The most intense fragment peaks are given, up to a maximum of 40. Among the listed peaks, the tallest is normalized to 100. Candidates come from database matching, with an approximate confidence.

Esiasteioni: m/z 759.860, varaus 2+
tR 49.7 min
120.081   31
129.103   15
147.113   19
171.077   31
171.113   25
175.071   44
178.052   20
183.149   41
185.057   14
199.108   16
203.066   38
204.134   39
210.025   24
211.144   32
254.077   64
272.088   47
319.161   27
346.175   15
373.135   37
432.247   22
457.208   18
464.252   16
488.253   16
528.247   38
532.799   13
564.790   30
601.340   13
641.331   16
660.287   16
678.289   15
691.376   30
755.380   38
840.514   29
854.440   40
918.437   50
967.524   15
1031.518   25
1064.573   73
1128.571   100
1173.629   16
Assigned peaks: 147.113 y1 +K | 457.208 y3 +M[Oxidation]Y | 528.247 y4 +A | 641.331 y5 +I | 755.380 y6 +N | 918.437 y7 +Y | 1031.518 y8 +L | 1128.571 y9 +P | 564.790 y9(2+) | 203.066 b2 +DS | 129.103 y1-H2O | 464.252 y4-CH4SO | 691.376 y6-CH4SO | 854.440 y7-CH4SO | 967.524 y8-CH4SO | 1064.573 y9-CH4SO | 185.057 b2-H2O | 272.088 b3-H2O | 373.135 b4-H2O | 175.071 a2 | 171.113 internal-TP-CO | 183.149 internal-PL-CO | 199.108 internal-TP | 211.144 internal-PL | 488.253 internal-PLYN
Proposed peptide: DSSTPLYNIAM[Oxidation]YK, 0.99
Cleavages seen: 9 of 12
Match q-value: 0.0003

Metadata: Cleaved with trypsin. MS instrument: Q Exactive | fragmentation: HCD.